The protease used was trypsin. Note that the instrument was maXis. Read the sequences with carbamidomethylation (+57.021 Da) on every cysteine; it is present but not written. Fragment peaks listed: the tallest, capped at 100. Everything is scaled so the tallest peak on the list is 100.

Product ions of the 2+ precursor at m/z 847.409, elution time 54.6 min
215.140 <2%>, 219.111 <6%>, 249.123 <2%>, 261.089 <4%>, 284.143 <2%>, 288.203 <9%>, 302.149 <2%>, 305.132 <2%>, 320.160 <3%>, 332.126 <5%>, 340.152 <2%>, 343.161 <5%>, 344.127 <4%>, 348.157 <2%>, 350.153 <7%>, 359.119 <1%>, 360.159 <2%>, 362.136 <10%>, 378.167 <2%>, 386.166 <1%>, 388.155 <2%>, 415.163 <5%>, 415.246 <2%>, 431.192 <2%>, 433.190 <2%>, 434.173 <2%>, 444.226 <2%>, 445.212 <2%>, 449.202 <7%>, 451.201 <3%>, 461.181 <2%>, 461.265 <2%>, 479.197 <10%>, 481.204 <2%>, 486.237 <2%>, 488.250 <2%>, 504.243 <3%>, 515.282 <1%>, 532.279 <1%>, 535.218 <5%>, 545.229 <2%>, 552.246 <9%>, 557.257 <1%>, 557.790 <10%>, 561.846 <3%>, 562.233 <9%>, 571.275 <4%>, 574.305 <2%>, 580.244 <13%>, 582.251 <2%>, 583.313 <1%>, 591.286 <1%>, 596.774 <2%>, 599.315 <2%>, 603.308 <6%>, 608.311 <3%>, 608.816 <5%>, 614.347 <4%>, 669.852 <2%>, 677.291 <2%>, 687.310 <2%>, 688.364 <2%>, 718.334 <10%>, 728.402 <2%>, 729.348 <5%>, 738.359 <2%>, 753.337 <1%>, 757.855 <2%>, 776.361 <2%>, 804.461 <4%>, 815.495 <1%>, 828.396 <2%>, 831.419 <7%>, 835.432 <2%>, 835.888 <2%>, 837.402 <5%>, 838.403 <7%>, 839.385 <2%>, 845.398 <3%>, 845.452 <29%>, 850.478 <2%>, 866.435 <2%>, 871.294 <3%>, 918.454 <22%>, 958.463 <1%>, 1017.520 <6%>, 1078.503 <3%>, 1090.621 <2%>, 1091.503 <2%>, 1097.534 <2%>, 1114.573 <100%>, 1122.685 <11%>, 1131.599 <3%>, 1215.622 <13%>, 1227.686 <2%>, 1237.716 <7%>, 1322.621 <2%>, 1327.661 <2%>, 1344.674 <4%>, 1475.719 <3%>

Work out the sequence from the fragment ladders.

In neutral form, the 2+ precursor at m/z 847.409 has a mass of 1692.803 Da.

The y series is read from the C-terminus and starts from water plus a proton (19.018):
y2 288.203: +269.185 = perhaps L/I + R (order unknown)
y4 532.279: +244.076 = perhaps D + E, or M(+15.99) + P (order unknown)
y5 603.308: +71.029 = A
y6 718.334: +115.026 = D
y7 831.419: +113.085 = L/I
y8 918.454: +87.035 = S
y9 1017.520: +99.066 = V
y10 1114.573: +97.053 = P
y11 1215.622: +101.049 = T
y12 1344.674: +129.052 = E
y13 1475.719: +131.045 = M
From the last y ion up to MH+: 218.09 = perhaps A + F, or A + M(+15.99), or M + S (order unknown)

b ions: N-terminus first, starting mass one proton (1.007):
b2 219.111: +218.104 = perhaps A + F (order unknown)
b3 350.153: +131.042 = M
b4 479.197: +129.044 = E
b5 580.244: +101.047 = T
b6 677.291: +97.047 = P
b7 776.361: +99.070 = V
b 1091.503: +315.142 = unidentified residues

The steps fix [218.104 Da]METPVSLDA[244.076 Da][269.185 Da], where a mass stands for residues that they leave open. Leu and Ile weigh the same, so both are written L.

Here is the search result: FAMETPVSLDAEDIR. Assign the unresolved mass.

Gap 218.104 -> FA (218.106)
Gap 244.076 -> ED (244.070)
Gap 269.185 -> IR (269.185)
Whole peptide: calculated 1692.803 Da, measured 1692.803.

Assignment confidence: 99%
Labelled peaks: 288.203 -> y2 | 532.279 -> y4 | 603.308 -> y5 | 718.334 -> y6 | 831.419 -> y7 | 918.454 -> y8 | 1017.520 -> y9 | 1114.573 -> y10 | 557.790 -> y10^2 | 1215.622 -> y11 | 608.311 -> y11^2 | 1344.674 -> y12 | 1475.719 -> y13 | 738.359 -> y13^2 | 219.111 -> b2 | 350.153 -> b3 | 479.197 -> b4 | 580.244 -> b5 | 677.291 -> b6 | 776.361 -> b7 | 1091.503 -> b10 | 1097.534 -> y10-17 | 599.315 -> y11-18^2 | 729.348 -> y13-18^2 | 461.181 -> b4-18 | 562.233 -> b5-18 | 845.398 -> b8-18 | 958.463 -> b9-18 | 451.201 -> a4 | 552.246 -> a5 | 838.403 -> prec-18^2 | 261.089 -> int(ME) | 332.126 -> int(AME) | 344.127 -> int(MET-18) | 362.136 -> int(MET)